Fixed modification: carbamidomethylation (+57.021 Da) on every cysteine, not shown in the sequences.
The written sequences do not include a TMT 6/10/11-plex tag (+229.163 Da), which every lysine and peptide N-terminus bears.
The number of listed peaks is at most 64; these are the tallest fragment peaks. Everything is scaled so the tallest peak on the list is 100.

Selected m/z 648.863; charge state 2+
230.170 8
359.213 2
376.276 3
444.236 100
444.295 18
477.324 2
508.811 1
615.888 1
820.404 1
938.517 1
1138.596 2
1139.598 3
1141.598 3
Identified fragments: {"230.170": "cleaved tag", "376.276": "y1", "359.213": "b1", "477.324": "y2", "820.404": "b5", "938.517": "y6"}
Rank 1: EQGFETK
Certainty: strong, 90%
Modified residues: only the fixed ones | Chemical formula: C52[13C]8H95N11[15N]2O18 | Share of listed intensity explained: 12% | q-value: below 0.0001 | Protein: Adenosine kinase (Adk, Q64640) | Residues: 249-255 | Organism: Rattus norvegicus | Neutral mass: 1295.711 Da | Order not shown by the fragments: Q2-E5

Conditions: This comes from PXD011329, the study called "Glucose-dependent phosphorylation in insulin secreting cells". Derived from Rattus norvegicus. RIPA lysis, TCEP reduction, iodoacetamide alkylation, methanol/chloroform precipitation, trypsin/LysC digestion, TMT10plex labelling and pooling, TiO2 phosphopeptide enrichment; nano RP-LC MS/MS on an LTQ Orbitrap Elite with C18 PepMap columns. Recorded for this sample: strain: INS-1E; material: cell lysate; medium: Krebs-Ringer bicarbonate HEPES buffer; multiplexed conditions: high glucose 16.7 mM and low glucose 2.5 mM at 5, 30 and 60 min. The protein sample was treated with trypsin for digestion. MS instrument: LTQ Orbitrap Elite.